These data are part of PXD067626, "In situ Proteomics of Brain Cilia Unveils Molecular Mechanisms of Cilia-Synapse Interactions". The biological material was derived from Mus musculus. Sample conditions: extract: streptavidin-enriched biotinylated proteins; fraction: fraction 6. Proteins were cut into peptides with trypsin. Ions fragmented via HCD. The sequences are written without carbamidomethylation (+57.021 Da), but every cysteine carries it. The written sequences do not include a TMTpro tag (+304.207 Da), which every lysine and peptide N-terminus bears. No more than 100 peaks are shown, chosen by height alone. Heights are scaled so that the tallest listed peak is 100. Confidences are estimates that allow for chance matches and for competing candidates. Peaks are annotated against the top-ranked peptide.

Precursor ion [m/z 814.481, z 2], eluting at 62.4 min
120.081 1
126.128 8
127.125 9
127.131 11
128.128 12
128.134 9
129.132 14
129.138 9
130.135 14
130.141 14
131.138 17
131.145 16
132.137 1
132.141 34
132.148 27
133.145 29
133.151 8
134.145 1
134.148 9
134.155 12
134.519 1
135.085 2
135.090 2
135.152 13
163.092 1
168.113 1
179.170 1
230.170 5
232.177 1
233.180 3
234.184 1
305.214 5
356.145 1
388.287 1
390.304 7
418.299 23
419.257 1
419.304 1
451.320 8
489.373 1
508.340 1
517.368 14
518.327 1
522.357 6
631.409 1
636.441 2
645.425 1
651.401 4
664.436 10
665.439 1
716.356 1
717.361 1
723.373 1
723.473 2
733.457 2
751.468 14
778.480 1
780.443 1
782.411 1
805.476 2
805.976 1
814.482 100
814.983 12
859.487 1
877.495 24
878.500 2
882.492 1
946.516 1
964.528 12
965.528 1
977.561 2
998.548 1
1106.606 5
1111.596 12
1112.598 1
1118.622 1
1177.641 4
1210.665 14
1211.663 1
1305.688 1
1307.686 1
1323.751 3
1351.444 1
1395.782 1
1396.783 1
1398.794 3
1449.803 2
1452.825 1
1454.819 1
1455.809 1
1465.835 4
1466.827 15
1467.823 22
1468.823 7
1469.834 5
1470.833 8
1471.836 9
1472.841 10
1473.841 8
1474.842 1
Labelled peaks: 451.320 [y1] | 522.357 [y2] | 651.401 [y3] | 780.443 [y4] | 877.495 [y5] | 964.528 [y6] | 1111.596 [y7] | 1210.665 [y8] | 418.299 [b1] | 517.368 [b2] | 664.436 [b3] | 751.468 [b4] | 977.561 [b6] | 1106.606 [b7] | 1177.641 [b8] | 859.487 [y5-H2O] | 946.516 [y6-H2O] | 733.457 [b4-H2O] | 390.304 [a1] | 489.373 [a2] | 636.441 [a3] | 723.473 [a4] | 805.476 [parent-H2O++] | 814.482 [parent++] | 356.145 [internal-PEE] | 120.081 [immonium F] | 305.214 [cleaved tag] | 126.128 [reporter ion] | 127.125 [reporter ion] | 127.131 [reporter ion] | 128.128 [reporter ion] | 128.134 [reporter ion] | 129.132 [reporter ion] | 129.138 [reporter ion] | 130.135 [reporter ion] | 130.141 [reporter ion] | 131.138 [reporter ion] | 131.145 [reporter ion] | 132.137 [reporter ion] | 132.141 [reporter ion] | 132.148 [reporter ion] | 133.145 [reporter ion] | 133.151 [reporter ion] | 134.145 [reporter ion] | 134.148 [reporter ion] | 134.155 [reporter ion] | 135.152 [reporter ion] | 419.304 [b1 iso1] | 665.439 [b3 iso1] | 805.976 [parent-H2O++ iso1] | 814.983 [parent++ iso1] | 878.500 [y5 iso1] | 965.528 [y6 iso1] | 1112.598 [y7 iso1] | 1211.663 [y8 iso1]
Candidates:
- IVFSPEEAK: high
Modifications: only the fixed ones | Molecular formula: C63[13C]14H124N12[15N]4O21 | Bonds covered: 8 of 8 | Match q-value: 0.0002 | From protein: Succinate--CoA ligase [ADP-forming] subunit beta, mitochondrial (Sucla2, Q9Z2I9) | Location: 121-129 | Species: Mus musculus | Observed mass: 1626.947 Da | Order not fixed by the main ion series: none